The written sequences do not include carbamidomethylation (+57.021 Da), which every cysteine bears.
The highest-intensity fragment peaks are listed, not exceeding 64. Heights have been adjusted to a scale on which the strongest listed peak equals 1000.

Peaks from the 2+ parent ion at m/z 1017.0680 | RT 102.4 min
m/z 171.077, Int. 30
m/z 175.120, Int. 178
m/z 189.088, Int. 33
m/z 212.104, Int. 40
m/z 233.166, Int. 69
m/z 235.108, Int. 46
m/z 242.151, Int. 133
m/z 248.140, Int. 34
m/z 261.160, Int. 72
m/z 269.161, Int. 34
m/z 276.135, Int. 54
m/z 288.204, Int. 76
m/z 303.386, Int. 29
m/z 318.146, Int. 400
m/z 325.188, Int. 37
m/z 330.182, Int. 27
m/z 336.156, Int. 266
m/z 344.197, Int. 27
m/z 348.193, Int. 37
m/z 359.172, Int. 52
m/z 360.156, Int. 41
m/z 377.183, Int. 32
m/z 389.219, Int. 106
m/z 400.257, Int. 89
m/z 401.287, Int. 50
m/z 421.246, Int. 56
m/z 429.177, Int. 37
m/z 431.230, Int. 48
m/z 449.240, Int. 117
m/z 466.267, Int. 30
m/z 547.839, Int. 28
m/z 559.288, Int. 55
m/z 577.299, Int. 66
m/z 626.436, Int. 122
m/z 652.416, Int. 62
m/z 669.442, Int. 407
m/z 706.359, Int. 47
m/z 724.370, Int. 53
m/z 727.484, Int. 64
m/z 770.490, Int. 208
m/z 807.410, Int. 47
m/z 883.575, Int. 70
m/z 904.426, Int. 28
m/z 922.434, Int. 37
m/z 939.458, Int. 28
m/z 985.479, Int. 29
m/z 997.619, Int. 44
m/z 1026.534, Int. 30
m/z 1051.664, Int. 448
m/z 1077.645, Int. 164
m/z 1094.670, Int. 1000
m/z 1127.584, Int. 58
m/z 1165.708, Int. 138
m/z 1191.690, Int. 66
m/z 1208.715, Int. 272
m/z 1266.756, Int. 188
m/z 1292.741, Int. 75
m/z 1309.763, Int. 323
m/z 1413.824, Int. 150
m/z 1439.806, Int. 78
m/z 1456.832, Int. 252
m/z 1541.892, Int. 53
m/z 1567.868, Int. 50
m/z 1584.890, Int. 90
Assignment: TSFLQFTNPNLTPK[Carbamyl]LLR
Assignment confidence: 0.90
Molecular formula: C93H149N25O26 | Monoisotopic mass: 2032.1106 Da | Precursor error: +5.4 ppm | Explained intensity: 78% | Neutral mass: 2032.121 Da
Explained peaks: [(175.120, "y1"), (288.204, "y2"), (401.287, "y3"), (669.442, "y5"), (770.490, "y6"), (883.575, "y7"), (997.619, "y8"), (1094.670, "y9"), (547.839, "y9++"), (1208.715, "y10"), (1309.763, "y11"), (1456.832, "y12"), (1584.890, "y13"), (189.088, "b2"), (336.156, "b3"), (449.240, "b4"), (577.299, "b5"), (724.370, "b6"), (939.458, "b8"), (652.416, "y5-NH3"), (1077.645, "y9-NH3"), (1191.690, "y10-NH3"), (1292.741, "y11-NH3"), (1439.806, "y12-NH3"), (1567.868, "y13-NH3"), (171.077, "b2-H2O"), (318.146, "b3-H2O"), (431.230, "b4-H2O"), (559.288, "b5-H2O"), (706.359, "b6-H2O"), (807.410, "b7-H2O"), (922.434, "b8-NH3"), (421.246, "a4"), (212.104, "internal NP"), (233.166, "internal FL-CO"), (235.108, "internal SF"), (242.151, "internal LQ"), (248.140, "internal QF-CO"), (261.160, "internal FL"), (269.161, "internal PK[Carbamyl]"), (276.135, "internal QF"), (325.188, "internal PNL"), (330.182, "internal SFL-H2O"), (348.193, "internal SFL"), (359.172, "internal QFT-H2O"), (377.183, "internal QFT"), (389.219, "internal FLQ")]

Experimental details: The sample analysed here came from Methanococcus maripaludis. The sample was digested using trypsin. Spectra were acquired by HCD fragmentation; the instrument was Q Exactive.